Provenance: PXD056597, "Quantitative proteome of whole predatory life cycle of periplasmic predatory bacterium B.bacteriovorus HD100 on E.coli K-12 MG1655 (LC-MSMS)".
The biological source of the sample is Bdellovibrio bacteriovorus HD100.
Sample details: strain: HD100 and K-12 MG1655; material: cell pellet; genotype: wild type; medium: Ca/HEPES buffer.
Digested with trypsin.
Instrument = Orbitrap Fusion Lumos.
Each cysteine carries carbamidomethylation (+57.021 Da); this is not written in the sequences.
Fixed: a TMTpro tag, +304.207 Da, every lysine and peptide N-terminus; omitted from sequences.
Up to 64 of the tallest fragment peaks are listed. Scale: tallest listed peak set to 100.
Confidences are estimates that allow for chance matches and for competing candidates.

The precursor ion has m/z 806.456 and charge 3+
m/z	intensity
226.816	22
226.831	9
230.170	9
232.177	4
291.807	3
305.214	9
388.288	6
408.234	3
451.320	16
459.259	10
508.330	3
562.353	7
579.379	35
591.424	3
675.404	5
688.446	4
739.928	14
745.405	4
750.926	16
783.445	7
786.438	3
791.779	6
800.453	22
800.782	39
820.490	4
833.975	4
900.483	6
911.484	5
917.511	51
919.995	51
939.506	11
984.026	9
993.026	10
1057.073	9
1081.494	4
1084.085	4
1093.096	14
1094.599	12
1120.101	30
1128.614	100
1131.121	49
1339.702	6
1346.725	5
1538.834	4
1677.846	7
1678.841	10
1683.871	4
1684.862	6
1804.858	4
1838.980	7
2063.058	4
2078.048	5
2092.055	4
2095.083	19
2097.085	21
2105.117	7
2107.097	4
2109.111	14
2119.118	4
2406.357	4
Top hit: IRNNDKESTGDQK
Confidence: 99%
Chemical formula: C83[13C]21H176N24[15N]6O34
Calculated mass: 2416.3492 Da
Share of listed intensity explained: 42%
Cleavages seen: 8 of 12
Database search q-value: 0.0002
Organism: Bdellovibrio bacteriovorus
Neutral mass: 2416.346 Da
Order not fixed by the main ion series: I1-N3, N4-D5, G10-D11
Annotation:
919.995 → b_11^2
917.511 → b_5
800.782 → prec-NH3^3
579.379 → y_2
800.453 → prec-H2O^3
750.926 → y_8^2
451.320 → y_1
739.928 → b_7^2
939.506 → y_6
459.259 → b_5^2
984.026 → b_12^2
305.214 → whole tag
1838.980 → b_11
783.445 → b_8^2
562.353 → y_2-NH3
900.483 → b_5-NH3
675.404 → b_6^2
911.484 → b_11-NH3^2
688.446 → b_3
833.975 → b_9^2